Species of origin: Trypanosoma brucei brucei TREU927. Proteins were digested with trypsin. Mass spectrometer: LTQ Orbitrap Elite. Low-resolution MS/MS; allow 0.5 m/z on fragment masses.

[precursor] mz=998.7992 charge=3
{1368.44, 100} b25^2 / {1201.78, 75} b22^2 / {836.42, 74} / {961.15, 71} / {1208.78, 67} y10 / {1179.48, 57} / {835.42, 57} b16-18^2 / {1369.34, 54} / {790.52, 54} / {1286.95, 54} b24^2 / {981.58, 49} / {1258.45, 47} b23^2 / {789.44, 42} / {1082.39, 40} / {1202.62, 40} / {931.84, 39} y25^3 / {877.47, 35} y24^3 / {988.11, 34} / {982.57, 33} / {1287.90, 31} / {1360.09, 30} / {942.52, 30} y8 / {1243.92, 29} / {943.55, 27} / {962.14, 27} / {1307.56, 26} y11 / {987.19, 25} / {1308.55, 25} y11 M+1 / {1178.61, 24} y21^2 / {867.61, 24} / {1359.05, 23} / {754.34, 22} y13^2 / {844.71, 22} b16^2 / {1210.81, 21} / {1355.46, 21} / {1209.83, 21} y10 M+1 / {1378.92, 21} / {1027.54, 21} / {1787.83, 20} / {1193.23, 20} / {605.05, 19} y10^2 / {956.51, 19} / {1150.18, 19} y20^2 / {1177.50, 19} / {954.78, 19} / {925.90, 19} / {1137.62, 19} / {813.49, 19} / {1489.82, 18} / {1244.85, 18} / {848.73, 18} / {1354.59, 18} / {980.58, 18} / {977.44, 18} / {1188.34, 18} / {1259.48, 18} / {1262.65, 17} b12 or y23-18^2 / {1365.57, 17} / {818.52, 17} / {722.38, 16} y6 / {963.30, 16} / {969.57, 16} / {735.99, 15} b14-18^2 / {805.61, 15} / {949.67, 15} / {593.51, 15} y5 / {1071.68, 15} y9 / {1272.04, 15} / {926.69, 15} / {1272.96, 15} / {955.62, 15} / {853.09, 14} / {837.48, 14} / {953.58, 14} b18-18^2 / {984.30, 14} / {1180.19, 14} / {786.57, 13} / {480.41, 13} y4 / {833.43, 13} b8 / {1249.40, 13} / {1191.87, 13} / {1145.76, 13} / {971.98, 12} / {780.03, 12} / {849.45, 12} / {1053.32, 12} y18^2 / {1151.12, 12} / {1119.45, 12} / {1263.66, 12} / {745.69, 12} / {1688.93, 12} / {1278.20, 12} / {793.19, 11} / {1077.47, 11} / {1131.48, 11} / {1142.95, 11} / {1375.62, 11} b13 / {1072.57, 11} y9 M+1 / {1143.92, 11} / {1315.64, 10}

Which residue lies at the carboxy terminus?
That is leucine or isoleucine (L/I).

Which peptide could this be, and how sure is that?
1) DSYSGEGHGEQDLLQAVHEGYEIGYKI | 99%

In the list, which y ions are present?
y4, y5, y6, y8, y9, y10, y11, y13, y18, y20, y21, y24 and y25.